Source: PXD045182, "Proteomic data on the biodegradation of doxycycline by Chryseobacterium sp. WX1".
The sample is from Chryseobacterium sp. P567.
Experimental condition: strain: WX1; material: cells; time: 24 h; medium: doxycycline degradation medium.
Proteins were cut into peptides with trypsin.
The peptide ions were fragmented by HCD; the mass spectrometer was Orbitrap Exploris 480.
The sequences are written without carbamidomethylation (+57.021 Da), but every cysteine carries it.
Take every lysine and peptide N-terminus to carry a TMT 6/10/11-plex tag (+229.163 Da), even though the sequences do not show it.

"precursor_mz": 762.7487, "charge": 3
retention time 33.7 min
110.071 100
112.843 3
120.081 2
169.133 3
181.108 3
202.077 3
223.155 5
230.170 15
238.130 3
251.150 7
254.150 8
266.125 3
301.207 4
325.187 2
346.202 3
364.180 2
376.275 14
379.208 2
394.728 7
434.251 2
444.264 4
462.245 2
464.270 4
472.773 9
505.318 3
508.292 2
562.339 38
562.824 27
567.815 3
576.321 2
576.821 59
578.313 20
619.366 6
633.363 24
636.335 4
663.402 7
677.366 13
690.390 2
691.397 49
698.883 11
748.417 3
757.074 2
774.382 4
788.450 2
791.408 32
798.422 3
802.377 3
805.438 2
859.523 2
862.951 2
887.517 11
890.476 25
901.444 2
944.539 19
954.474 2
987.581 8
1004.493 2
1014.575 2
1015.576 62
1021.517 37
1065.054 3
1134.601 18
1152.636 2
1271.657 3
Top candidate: AYNLPVGAHLMVNDGEK
Confidence in the match: 99%
Modifications: only the fixed ones
Molecular formula: C96[13C]8H166N24[15N]2O29S
Intensity explained: 86%
Backbone bonds with an ion: 16 of 16
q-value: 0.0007
Observed mass: 2285.224 Da
Marked peaks:
110.071 imm(H)
1015.576 b(8)
576.821 b(9) 2+
691.397 b(4)
562.339 y(3)
1021.517 y(7)
791.408 y(5)
890.476 y(6)
633.363 b(10) 2+
578.313 b(3)
944.539 b(7)
1134.601 y(8)
230.170 whole tag
376.275 y(1)
677.366 y(4)
698.883 b(11) 2+
887.517 b(6)
254.150 internal PVG
987.581 a(8)
663.402 a(4)
251.150 internal HL
223.155 internal HL-CO
464.270 b(2)
774.382 y(5)-NH3
301.207 b(1)
636.335 y(9) 2+
266.125 internal GAH
798.422 y(13) 2+
505.318 y(2)
748.417 b(12) 2+
1271.657 y(9)
1004.493 y(7)-NH3
859.523 a(6)
325.187 internal NLP
757.074 precursor-NH3 3+
788.450 b(5)
1152.636 b(9)
862.951 b(14) 2+
805.438 b(13) 2+
462.245 internal PVGAH
379.208 internal GAHL